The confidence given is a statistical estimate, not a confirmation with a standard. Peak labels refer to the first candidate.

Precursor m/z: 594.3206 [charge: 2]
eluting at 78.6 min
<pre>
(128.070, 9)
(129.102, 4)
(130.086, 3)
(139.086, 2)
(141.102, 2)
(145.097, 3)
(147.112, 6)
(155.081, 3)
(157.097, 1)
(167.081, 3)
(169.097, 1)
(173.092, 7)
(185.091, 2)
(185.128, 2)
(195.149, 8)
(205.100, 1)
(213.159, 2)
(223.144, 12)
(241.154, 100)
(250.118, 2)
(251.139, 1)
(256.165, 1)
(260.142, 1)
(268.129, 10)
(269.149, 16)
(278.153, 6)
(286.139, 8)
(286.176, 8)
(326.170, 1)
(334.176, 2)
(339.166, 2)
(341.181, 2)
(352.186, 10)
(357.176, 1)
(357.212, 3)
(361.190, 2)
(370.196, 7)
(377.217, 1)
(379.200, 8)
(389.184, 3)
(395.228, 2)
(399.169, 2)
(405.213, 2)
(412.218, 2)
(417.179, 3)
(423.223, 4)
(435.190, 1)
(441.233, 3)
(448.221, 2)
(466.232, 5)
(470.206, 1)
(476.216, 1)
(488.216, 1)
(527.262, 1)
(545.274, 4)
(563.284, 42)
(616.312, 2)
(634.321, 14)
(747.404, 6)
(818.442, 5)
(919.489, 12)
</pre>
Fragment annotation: 147.112 y1 | 278.153 y2 | 379.200 y3 | 466.232 y4 | 563.284 y5 | 634.321 y6 | 747.404 y7 | 818.442 y8 | 919.489 y9 | 269.149 b2 | 370.196 b3 | 441.233 b4 | 129.102 y1-H2O | 130.086 y1-NH3 | 260.142 y2-H2O | 361.190 y3-H2O | 448.221 y4-H2O | 545.274 y5-H2O | 616.312 y6-H2O | 251.139 b2-H2O | 352.186 b3-H2O | 423.223 b4-H2O | 128.070 a1 | 241.154 a2 | 141.102 internal AP-CO | 145.097 internal TA-CO | 155.081 internal TA-H2O | 157.097 internal PS-CO | 167.081 internal PS-H2O | 169.097 internal AP | 173.092 internal TA | 185.091 internal PS | 185.128 internal AL | 256.165 internal ALA | 268.129 internal PST-H2O | 286.139 internal PST | 286.176 internal ITA | 357.176 internal APST | 357.212 internal TALA | 417.179 internal PSTM
Peptide call: (+26.02)-EITALAPSTMK
P(correct): 0.85
Close rivals: none of these 0.15
Modified residues: an acetaldehyde adduct on the N-terminus; Precursor error: -0.1 ppm; Matched intensity: 86%; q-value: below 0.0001; Order not fixed by the main ion series: E1-I2

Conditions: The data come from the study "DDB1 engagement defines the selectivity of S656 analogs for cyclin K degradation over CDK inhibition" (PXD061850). In terms of species, the sample is from Homo sapiens. Experimental condition: strain: OCI-AML5; material: cells. Digest: trypsin. Fragmentation: HCD; instrument: Q Exactive HF.